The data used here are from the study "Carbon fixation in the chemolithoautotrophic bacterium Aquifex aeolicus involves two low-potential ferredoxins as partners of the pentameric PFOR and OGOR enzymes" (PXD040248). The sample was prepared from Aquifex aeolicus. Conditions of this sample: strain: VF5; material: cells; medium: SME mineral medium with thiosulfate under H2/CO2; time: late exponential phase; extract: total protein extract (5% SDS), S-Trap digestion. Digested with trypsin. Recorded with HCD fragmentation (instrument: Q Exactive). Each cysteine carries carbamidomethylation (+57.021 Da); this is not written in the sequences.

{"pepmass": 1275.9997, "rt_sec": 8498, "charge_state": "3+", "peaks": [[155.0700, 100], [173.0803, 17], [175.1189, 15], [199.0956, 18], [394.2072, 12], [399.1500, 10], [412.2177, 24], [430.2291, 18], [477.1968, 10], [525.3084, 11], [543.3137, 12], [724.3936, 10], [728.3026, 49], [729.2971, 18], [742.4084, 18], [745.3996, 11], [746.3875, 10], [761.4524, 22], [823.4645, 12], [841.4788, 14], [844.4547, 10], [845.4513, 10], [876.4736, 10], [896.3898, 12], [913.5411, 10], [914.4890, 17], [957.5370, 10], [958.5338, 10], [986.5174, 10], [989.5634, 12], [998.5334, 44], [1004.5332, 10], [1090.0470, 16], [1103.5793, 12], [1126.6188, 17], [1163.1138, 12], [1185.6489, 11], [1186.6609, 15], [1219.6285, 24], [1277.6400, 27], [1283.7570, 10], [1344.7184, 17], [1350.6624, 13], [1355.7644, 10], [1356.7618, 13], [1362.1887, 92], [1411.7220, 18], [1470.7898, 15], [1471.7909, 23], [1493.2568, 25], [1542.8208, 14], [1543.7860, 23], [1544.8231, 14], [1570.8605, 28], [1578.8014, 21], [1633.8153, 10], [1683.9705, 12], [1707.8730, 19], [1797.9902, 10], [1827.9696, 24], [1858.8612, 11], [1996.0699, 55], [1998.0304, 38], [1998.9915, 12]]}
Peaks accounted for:
mz,ion
175.1189,y1 +R
761.4524,y7
876.4736,y8 +D
989.5634,y9 +L
1126.6188,y10 +H
1344.7184,y12 +FA
1544.8231,y14 +SI
1827.9696,y16 +PW
914.4890,y16^2
1996.0699,y18 +PA
998.5334,y18^2
1163.1138,y21^2 +ITD
1362.1887,y25^2
1411.7220,y26^2 +V
1493.2568,y27^2 +Y
430.2291,b5
543.3137,b6 +I
742.4084,b8 +QA
841.4788,b9 +V
1004.5332,b10 +Y
1998.9915,b20
1633.8153,y30-NH3^2
412.2177,b5-H2O
525.3084,b6-H2O
724.3936,b8-H2O
823.4645,b9-H2O
986.5174,b10-H2O
399.1500,internal PADD
Plausible peptides: {"GSITAIQAVYVPADDITDPAPWSIFAHLDATTVLTR": 0.90}
Modifications: none | Formula: C174H269N43O54 | Monoisotopic mass: 3824.9625 Da | Precursor mass error: +3.9 ppm | Bonds covered: 16 of 35 | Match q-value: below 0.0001 | Species: Aquifex aeolicus | Precursor neutral mass: 3824.977 Da